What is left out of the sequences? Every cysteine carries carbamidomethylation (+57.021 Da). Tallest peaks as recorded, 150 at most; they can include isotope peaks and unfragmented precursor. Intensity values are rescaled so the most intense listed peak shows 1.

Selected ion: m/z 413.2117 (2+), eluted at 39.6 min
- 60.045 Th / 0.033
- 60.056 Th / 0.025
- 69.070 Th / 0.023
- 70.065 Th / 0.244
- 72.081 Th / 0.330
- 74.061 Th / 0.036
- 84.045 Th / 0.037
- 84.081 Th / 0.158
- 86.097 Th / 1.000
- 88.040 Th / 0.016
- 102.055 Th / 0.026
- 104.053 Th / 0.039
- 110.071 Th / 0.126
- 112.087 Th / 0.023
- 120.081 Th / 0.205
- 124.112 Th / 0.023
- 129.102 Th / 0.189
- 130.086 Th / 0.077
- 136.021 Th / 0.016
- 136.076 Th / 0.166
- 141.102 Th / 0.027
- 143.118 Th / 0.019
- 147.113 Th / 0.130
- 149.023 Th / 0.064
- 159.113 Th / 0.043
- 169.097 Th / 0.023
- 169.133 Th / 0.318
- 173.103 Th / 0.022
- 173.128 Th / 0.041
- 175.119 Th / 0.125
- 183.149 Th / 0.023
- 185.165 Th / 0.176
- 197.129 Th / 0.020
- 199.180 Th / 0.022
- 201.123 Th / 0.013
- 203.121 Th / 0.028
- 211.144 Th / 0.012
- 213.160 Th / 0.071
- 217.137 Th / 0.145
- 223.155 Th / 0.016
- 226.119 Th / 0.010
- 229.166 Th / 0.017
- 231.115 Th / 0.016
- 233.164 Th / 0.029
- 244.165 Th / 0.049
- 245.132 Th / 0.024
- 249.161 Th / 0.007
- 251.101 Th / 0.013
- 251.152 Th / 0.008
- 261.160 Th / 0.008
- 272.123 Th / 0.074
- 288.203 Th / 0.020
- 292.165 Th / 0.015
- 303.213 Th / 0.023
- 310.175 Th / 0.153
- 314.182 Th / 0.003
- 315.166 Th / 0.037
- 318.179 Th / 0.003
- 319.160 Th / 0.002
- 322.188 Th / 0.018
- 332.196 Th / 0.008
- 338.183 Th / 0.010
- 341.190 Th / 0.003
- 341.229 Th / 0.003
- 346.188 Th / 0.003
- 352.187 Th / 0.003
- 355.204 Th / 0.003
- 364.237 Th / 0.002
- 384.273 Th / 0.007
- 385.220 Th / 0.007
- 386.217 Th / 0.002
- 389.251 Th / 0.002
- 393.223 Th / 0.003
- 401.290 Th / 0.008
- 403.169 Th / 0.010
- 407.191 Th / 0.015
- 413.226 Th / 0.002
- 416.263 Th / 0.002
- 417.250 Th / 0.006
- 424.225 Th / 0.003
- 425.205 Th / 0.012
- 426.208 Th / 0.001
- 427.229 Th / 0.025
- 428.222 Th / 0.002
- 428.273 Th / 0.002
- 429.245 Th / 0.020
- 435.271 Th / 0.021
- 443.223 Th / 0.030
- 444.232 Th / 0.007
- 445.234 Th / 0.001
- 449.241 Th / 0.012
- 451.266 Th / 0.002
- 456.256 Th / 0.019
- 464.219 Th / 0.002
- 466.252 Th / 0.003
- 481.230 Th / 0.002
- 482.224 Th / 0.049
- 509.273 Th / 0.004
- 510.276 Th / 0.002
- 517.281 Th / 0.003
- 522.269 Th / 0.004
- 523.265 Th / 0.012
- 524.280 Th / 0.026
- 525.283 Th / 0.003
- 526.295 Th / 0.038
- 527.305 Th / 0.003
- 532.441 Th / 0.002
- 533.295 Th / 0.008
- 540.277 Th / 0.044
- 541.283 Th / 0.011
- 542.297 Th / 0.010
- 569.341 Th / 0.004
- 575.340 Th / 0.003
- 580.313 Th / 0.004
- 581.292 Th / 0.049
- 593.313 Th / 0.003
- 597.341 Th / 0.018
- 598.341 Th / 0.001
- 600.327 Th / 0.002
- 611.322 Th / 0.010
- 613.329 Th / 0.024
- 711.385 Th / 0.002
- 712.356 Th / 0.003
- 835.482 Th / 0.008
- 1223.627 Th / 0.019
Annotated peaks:
72.081  immonium V
84.081  immonium K-NH3
86.097  immonium L/I
88.040  immonium D
104.053  immonium M
129.102  y1-H2O
130.086  y1-NH3
136.076  immonium Y
147.113  y1
203.121  internal-MV-CO
217.137  a2
231.115  internal-MV
245.132  b2
272.123  internal-VGD
292.165  y2-H2O
310.175  y2
407.191  y3-H2O
425.205  y3
426.208  y3 isotope
482.224  y4
581.292  y5
Potential peptides: {"LMVGDYK": "98%"}
Explained intensity: 51%
Bonds covered: 5 of 6
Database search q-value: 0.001
Protein: Membrane attack complex inhibition factor (G4VAS6)
Measured neutral mass: 824.409 Da
Order not fixed by the main ion series: L1-M2

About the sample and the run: The sample was taken from Schistosoma mansoni. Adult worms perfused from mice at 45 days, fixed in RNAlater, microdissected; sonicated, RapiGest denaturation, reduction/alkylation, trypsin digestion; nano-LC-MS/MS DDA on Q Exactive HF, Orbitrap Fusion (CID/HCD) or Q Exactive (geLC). Experimental condition: material: male posterior third (back end); time: adult, 45 days after mouse infection; sex: male. For digestion, trypsin was used.